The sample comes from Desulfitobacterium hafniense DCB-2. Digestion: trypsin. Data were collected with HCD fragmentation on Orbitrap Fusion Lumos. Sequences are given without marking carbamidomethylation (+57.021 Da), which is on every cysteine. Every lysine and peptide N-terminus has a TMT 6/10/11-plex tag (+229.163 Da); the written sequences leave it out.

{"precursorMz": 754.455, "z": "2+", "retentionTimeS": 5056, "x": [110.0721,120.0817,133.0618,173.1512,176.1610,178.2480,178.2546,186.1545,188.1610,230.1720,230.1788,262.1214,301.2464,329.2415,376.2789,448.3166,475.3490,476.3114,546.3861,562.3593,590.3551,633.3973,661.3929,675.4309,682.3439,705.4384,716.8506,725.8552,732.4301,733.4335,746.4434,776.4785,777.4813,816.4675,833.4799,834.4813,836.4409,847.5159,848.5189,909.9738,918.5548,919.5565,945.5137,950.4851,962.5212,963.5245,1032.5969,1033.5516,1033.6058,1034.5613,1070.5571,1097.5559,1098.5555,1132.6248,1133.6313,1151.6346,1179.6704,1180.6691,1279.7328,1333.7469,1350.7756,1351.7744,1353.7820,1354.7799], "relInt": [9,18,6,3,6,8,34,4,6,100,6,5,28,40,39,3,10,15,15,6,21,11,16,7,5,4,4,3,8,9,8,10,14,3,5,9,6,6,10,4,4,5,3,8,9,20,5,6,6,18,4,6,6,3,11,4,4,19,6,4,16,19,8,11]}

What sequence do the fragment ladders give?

Neutral precursor mass: 1506.895 Da, from m/z 754.455 at charge 2+.

y-ion ladder, read starting at the C-terminus, from H2O plus a proton (19.018):
y1 376.2789: +357.2611 = K(+229.16)
y2 475.3490: +99.0701 = V
y3 546.3861: +71.0371 = A
y4 675.4309: +129.0448 = E
y5 776.4785: +101.0476 = T
y6 847.5159: +71.0374 = A
y7 918.5548: +71.0389 = A
y8 1032.5969: +114.0421 = N
y9 1179.6704: +147.0735 = F
What is left from the last y ion to MH+: 328.23 = V with the terminal +229.16

From the N-terminus, the b series, with one proton (1.007) as its origin:
b1 329.2415: +328.2342 = V with the terminal +229.16
b2 476.3114: +147.0699 = F
b3 590.3551: +114.0437 = N
b4 661.3929: +71.0378 = A
b5 732.4301: +71.0372 = A
b6 833.4799: +101.0498 = T
b7 962.5212: +129.0413 = E
b8 1033.5516: +71.0304 = A
b9 1132.6248: +99.0732 = V
MH+ less water exceeds the last b ion by 357.27, corresponding to K(+229.16)

This spectrum was matched to VFNAATEAVK, which has a computed mass of 1506.881 Da.

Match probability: 99%
Assignments: cleaved tag at 230.17, b1 at 329.24, y1 at 376.28, a1 at 301.25, b3 at 590.36, F immonium at 120.08, b4 at 661.39, y3 at 546.39, b2 at 476.31, a4 at 633.40, y2 at 475.35, y5 at 776.48, b7 at 962.52, b5 at 732.43, y4 at 675.43, y8+i at 1033.61, b8 at 1033.55, y6 at 847.52, a3 at 562.36, b6 at 833.48, y8 at 1032.60, y7 at 918.55, y9 at 1179.67, b9 at 1132.62, a2 at 448.32